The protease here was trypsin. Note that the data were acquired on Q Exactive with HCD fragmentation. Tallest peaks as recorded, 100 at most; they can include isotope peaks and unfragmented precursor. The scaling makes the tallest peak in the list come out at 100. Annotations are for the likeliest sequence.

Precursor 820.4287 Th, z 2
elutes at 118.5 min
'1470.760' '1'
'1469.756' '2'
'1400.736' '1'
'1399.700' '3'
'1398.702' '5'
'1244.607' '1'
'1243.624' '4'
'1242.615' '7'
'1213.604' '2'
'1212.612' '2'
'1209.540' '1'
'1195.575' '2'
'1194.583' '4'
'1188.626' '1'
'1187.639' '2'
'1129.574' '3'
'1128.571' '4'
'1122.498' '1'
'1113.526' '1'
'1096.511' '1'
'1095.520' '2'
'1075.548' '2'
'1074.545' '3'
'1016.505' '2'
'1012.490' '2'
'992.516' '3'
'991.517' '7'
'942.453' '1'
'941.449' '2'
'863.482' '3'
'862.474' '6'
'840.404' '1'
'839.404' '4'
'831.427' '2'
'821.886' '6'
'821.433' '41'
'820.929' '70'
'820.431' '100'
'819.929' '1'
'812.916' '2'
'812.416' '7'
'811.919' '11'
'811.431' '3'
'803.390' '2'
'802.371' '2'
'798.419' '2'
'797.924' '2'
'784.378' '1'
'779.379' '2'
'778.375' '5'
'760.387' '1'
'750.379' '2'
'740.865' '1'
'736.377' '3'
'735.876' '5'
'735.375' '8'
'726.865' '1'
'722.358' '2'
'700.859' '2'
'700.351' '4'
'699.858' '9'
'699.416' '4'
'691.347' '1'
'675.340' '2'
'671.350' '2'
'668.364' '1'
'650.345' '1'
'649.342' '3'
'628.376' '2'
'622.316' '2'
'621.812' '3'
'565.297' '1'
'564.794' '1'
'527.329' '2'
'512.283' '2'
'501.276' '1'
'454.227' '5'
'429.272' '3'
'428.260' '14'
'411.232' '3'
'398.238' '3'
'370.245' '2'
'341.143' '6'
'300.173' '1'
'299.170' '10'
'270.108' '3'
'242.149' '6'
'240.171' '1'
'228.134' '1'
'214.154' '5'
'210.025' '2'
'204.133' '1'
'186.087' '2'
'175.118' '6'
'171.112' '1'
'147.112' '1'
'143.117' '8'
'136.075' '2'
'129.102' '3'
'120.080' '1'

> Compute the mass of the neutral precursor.
It comes to 1638.843 Da, via (m/z − 1.00728) × 2.

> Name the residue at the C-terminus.
R (arginine).

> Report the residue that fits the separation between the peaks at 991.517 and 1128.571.
The gap equals 137.054 and corresponds to histidine (H), which has a residue mass of 137.059.

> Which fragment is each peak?
175.118 y1 +R | 428.260 y4 +PGV | 527.329 y5 +V | 628.376 y6 +T | 699.416 y7 +A | 862.474 y8 +Y | 991.517 y9 +E | 1128.571 y10 +H | 564.794 y10(2+) | 1242.615 y11 +N | 621.812 y11(2+) | 671.350 y12(2+) +V | 1398.702 y13 +G | 699.858 y13(2+) | 1469.756 y14 +A | 735.375 y14(2+) | 171.112 b1 +(cam)-I | 242.149 b2 +A | 299.170 b3 +G | 398.238 b4 +V | 512.283 b5 +N | 649.342 b6 +H | 778.375 b7 +E | 941.449 b8 +Y | 1012.490 b9 +A | 1113.526 b10 +T | 411.232 y4-17 | 691.347 y13-17(2+) | 726.865 y14-17(2+) | 1095.520 b10-18 | 1194.583 b11-18 | 143.117 a1 | 214.154 a2 | 370.245 a4 | 811.431 parent-18(2+) | 811.919 parent-17(2+) | 820.431 parent(2+) | 228.134 AGV internal | 136.075 Y immonium | 300.173 b3+i | 565.297 y10(2+)+i | 622.316 y11(2+)+i | 650.345 b6+i | 735.876 y14(2+)+i | 736.377 y14(2+)+2i | 779.379 b7+i | 812.416 parent-17(2+)+i | 812.916 parent-17(2+)+2i | 820.929 parent(2+)+i | 821.433 parent(2+)+2i | 863.482 y8+i | 942.453 b8+i | 992.516 y9+i | 1129.574 y10+i | 1243.624 y11+i | 1399.700 y13+i | 1470.760 y14+i

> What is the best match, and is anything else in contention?
(cam)-IAGVNHEYATVPGVR [very likely, 85%]; something else [long shot, 15%]

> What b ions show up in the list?
b1, b2, b3, b4, b5, b6, b7, b8, b9 and b10.

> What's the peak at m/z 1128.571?
m/z 1128.571 is y10: the last 10 residues (HEYATVPGVR), charge 1+.